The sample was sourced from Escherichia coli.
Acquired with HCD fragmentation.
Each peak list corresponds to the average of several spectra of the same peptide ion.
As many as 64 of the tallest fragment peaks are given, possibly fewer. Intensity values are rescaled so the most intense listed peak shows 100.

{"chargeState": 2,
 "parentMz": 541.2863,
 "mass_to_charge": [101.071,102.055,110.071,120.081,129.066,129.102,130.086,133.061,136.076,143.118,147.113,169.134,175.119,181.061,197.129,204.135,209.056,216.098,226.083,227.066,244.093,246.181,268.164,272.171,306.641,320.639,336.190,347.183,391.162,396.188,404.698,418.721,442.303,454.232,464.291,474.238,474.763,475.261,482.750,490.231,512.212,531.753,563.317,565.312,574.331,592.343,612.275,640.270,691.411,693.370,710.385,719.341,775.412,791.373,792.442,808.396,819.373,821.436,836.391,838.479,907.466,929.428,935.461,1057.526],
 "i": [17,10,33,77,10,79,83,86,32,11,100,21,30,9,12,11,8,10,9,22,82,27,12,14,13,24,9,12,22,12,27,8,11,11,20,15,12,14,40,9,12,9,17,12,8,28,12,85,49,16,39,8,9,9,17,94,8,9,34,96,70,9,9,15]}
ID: DQFVQPVVK + a sodium ion in place of a proton (+21.982 Da) (site open)
Posterior probability: 99%
Could also be: n/a
Protein: Osmotically-inducible putative lipoprotein OsmE (osmE, P0ADB1); Location: 29-37; Organism: Escherichia coli
What each peak is:
Q immonium 101.071
F immonium 120.081
a2 216.098
b2-H2O 226.083
b2-NH3 227.066
b2 244.093
y2 268.164
b3 391.162
y8-NH3 2+ 475.261
b4 490.231
y5 592.343
y6 691.411
y7 838.479